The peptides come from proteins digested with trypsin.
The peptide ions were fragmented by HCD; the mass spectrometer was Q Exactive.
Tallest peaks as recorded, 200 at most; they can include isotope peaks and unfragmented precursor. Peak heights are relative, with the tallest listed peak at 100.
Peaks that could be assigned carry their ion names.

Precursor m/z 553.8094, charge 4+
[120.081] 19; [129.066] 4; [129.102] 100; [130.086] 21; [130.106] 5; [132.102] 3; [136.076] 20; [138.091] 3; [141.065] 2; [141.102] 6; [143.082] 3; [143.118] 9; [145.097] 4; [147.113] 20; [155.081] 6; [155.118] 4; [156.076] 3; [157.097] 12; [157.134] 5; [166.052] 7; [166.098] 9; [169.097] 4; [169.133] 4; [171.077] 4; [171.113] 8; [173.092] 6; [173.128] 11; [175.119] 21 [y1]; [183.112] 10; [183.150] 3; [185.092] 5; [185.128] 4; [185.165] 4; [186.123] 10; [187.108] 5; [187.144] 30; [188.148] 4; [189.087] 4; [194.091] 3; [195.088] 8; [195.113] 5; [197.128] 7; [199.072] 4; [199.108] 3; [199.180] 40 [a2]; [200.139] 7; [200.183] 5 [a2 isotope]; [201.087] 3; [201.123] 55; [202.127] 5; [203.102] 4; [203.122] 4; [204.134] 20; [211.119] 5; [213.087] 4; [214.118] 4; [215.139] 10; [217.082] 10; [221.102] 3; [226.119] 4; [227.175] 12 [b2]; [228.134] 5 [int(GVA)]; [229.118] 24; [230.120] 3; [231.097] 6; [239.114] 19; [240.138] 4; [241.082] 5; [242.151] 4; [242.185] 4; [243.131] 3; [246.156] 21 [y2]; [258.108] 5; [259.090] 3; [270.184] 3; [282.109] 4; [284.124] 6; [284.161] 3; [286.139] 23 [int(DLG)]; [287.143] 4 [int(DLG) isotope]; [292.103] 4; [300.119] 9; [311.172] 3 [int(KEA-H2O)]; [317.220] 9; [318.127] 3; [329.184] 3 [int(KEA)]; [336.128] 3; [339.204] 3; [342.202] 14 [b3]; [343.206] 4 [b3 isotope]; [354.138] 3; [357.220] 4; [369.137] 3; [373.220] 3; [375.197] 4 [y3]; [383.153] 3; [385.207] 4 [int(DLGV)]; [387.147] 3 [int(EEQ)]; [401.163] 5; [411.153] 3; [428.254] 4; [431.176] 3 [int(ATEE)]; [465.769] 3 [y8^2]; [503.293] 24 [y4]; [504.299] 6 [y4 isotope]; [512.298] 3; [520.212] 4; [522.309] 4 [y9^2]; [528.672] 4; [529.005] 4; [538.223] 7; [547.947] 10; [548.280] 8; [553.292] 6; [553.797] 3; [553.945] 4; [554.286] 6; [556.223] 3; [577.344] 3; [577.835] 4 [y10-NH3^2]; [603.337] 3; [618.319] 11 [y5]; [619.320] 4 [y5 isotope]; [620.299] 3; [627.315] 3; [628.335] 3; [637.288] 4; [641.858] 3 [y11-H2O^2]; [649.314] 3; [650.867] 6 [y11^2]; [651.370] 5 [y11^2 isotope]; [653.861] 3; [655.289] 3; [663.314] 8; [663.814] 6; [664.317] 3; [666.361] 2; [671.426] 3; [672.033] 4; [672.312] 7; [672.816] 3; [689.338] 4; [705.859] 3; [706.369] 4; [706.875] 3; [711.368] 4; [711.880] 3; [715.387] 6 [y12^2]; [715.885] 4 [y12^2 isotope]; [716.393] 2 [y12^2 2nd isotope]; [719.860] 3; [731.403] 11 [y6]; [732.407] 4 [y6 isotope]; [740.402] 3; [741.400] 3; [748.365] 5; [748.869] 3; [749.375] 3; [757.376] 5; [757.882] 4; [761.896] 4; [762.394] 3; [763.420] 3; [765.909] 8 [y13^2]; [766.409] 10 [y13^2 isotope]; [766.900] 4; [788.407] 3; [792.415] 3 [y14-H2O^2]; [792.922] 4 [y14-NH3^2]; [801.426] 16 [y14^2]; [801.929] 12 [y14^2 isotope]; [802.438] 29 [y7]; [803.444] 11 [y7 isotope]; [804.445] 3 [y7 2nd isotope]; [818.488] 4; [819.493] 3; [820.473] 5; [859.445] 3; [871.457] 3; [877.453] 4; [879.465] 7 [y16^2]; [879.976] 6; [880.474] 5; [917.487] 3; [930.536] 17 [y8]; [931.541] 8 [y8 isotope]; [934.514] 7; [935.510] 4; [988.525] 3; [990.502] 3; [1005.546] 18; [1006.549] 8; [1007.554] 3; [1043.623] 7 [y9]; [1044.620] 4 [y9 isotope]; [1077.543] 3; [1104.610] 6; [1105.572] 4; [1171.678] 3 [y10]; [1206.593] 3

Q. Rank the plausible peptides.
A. LLDLGVATEEQLKAIDKEAR [99%]
Further peaks fit a co-eluting peptide: HTDTTVANFRAELGK (3+, m/z 553.95): y1 147.113, y2 204.134, b2 239.114, y3 317.220, b3 354.138, y8 934.514, y9 1005.546, y10 1104.610